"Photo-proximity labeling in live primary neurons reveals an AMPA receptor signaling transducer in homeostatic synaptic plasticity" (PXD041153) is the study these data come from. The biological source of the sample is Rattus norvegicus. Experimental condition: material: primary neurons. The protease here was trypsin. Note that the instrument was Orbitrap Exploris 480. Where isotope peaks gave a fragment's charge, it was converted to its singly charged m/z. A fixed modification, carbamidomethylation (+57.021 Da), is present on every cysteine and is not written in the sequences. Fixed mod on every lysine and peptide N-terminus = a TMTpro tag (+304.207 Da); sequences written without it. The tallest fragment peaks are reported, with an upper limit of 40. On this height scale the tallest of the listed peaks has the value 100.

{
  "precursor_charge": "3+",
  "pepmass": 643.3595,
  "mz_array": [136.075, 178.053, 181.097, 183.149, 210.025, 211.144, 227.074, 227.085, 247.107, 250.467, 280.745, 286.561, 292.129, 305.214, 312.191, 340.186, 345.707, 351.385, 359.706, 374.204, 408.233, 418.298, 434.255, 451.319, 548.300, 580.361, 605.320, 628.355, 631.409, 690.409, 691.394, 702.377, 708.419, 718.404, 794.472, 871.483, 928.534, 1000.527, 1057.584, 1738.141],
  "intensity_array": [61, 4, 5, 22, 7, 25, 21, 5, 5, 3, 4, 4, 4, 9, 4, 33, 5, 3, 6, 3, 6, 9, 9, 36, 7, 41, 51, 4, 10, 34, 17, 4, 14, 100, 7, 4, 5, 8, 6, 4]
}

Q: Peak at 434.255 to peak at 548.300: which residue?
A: The step is 114.045; asparagine (N) has residue mass 114.043 and matches it.

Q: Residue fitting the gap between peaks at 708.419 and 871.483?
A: Taking the difference yields 163.064, in agreement with tyrosine (Y), residue mass 163.063.

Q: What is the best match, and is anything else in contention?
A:
#1 ENGLPLEYQEK - 99%

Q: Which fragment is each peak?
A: 136.075 = immonium Y, 183.149 = internal LP-CO, 211.144 = internal LP, 292.129 = internal YQ, 305.214 = cleaved tag, 340.186 = internal PLE, 345.707 = y3-H2O²⁺, 434.255 = b1, 451.319 = y1, 548.300 = b2, 580.361 = y2, 605.320 = b3, 690.409 = y3-H2O, 691.394 = y3-NH3, 708.419 = y3, 718.404 = b4, 871.483 = y4, 928.534 = b6, 1000.527 = y5, 1057.584 = b7